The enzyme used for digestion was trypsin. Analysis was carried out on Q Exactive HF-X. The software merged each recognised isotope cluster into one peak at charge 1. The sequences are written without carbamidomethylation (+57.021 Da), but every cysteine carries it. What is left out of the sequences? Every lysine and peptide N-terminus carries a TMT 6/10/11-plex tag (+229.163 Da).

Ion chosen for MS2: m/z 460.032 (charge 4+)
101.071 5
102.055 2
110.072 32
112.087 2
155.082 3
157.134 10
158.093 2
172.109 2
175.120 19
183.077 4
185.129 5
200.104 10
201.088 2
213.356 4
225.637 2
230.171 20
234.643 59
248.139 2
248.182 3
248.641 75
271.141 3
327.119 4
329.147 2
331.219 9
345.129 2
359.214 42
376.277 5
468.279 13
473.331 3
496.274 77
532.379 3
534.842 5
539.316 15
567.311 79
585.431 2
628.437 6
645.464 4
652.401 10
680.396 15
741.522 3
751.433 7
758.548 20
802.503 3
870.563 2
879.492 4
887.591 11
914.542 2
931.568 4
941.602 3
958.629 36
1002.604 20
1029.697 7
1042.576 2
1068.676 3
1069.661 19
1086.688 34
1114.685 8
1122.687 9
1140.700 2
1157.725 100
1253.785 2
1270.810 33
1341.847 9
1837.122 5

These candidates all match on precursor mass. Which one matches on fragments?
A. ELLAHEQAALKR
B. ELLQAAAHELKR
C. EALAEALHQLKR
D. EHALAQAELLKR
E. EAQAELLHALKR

D.

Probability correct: 0.99
Interpreted peaks: 101.071 imm(Q); 102.055 imm(E); 110.072 imm(H); 112.087 imm(R-NH3); 157.134 internal-AL-CO; 158.093 y1-NH3; 172.109 internal-AQ-CO; 175.120 y1; 183.077 internal-AE-H2O; 185.129 internal-AL; 200.104 internal-AQ; 201.088 internal-AE; 230.171 tag ion; 248.641 b2++; 271.141 internal-AQA; 329.147 internal-QAE; 331.219 a1; 359.214 b1; 468.279 a2; 496.274 b2; 532.379 y2; 534.842 y7-H2O++; 539.316 a3; 567.311 b3; 628.437 y3-NH3; 645.464 y3; 652.401 a4; 680.396 b4; 741.522 y4-NH3; 751.433 b5; 758.548 y4; 870.563 y5-NH3; 879.492 b6; 887.591 y5; 941.602 y6-NH3; 958.629 y6; 1068.676 y7-H2O; 1069.661 y7-NH3; 1086.688 y7; 1140.700 y8-NH3; 1157.725 y8; 1253.785 y9-NH3; 1270.810 y9; 1341.847 y10; 1837.122 precursor